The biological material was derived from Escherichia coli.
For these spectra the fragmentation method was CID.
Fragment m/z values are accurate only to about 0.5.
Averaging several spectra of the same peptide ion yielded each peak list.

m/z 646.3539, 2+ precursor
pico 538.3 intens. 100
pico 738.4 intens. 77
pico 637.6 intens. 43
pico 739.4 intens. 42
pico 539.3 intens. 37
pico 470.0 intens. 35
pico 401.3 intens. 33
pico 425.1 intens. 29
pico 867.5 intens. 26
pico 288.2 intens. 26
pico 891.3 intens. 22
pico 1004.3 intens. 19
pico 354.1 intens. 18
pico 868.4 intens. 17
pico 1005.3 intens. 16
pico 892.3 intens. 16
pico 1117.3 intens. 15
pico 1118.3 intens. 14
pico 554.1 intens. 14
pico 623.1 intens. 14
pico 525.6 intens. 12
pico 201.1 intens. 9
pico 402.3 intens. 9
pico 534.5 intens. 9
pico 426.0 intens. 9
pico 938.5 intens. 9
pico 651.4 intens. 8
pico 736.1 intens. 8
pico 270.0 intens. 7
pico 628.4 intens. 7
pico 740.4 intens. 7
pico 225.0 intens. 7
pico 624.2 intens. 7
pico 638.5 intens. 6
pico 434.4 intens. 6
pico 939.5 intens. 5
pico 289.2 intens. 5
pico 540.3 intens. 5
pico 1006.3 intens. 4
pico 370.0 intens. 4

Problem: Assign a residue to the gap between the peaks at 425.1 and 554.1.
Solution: The difference is 129.0, which corresponds to glutamate (E), residue mass 129.0.

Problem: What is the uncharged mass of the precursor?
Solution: Evaluating 2 × (m/z − 1.00728) gives 1290.693 Da.

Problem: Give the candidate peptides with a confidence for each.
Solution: Q(pyro)LEAESIHIIR
Probability correct: 0.99
Competing matches: none close

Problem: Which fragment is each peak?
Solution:
  225.0 b2
  270.0 y2-H2O
  288.2 y2
  354.1 b3
  370.0 y6++
  401.3 y3
  402.3 y3 iso1
  425.1 b4
  426.0 b4 iso1
  434.4 y7++
  470.0 y8++
  534.5 y9++
  538.3 y4
  539.3 y4 iso1
  554.1 b5
  623.1 b6-H2O
  637.6 precursor-H2O++
  651.4 y5
  736.1 b7-H2O
  738.4 y6
  739.4 y6 iso1
  867.5 y7
  868.4 y7 iso1
  891.3 b8
  892.3 b8 iso1
  938.5 y8
  939.5 y8 iso1
  1004.3 b9
  1117.3 b10

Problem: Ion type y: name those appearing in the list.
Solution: y2, y3, y4, y5, y6, y7, y8 and y9.

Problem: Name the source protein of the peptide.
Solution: Sulfate adenylyltransferase subunit 2 (cysD, P21156), residues 11 to 21.